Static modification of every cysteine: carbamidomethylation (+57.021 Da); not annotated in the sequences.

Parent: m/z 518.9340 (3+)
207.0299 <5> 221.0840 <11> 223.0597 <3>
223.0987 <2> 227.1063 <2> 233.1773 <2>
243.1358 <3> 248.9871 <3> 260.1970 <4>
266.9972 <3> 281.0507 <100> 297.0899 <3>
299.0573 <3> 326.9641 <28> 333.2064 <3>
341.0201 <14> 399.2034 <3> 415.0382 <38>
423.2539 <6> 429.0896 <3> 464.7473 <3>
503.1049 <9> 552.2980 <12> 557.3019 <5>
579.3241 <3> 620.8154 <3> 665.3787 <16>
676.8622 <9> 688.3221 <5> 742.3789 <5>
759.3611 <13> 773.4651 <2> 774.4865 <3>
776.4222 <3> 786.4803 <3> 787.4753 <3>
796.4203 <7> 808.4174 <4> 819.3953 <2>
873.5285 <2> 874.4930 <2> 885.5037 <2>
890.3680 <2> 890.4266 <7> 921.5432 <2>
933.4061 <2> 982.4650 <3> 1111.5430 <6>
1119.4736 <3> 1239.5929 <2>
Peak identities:
260.20  y2
423.25  y3
552.30  y4
665.38  y5
796.42  y6
982.47  y8
1111.54  y9
676.86  y11++
742.38  y12++
688.32  b6
759.36  b7
890.43  b8
Hits: {"AMLKEDAMLEYLK": 0.99}
Modified residues: none | Explained intensity: 25% | Cleavages seen: 10 of 12 | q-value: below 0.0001 | Residues whose order the peaks leave open: L3-K4, L12-K13

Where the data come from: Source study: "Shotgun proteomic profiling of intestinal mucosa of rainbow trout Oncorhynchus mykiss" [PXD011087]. Sample from Oncorhynchus mykiss. Experimental condition: material: posterior intestinal mucosa; treatment: Yersinia ruckeri biotype 1 (CSF007-82) bath exposure; time: 3 days post exposure; extract: FASP tryptic digest. Protease used: trypsin. Spectra from TripleTOF 5600.